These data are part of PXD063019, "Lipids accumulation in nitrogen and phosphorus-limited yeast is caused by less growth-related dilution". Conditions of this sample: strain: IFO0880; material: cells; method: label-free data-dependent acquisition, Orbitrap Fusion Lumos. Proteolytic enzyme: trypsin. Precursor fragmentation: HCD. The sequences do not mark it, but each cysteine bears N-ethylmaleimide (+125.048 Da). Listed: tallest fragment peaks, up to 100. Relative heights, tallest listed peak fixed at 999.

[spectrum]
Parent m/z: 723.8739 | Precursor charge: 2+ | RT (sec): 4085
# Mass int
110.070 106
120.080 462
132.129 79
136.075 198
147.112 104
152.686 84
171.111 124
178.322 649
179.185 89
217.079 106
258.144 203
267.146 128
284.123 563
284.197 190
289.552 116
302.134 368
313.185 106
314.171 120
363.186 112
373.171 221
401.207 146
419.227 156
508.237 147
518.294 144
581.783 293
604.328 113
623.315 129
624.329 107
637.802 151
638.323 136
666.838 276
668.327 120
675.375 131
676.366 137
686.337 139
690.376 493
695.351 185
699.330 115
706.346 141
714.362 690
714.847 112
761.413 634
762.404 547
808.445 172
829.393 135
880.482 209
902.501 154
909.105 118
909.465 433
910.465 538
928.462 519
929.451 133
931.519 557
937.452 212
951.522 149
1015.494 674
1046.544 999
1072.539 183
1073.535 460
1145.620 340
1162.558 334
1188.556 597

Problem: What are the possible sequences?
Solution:
1) DSVVN(deam)GLAATVASGGK	very strong, 99%

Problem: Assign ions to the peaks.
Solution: 1046.544 is y12, 761.413 is y9, 284.123 is b3-H2O, 931.519 is y11, 690.376 is y8, 302.134 is b3, 1145.620 is y13, 258.144 is VAS internal, 419.227 is y5, 401.207 is b4, 518.294 is y6, 686.337 is b7, 929.451 is b10, 668.327 is b7-H2O, 314.171 is VVN(deam) internal, 313.185 is GLAA internal, 147.112 is y1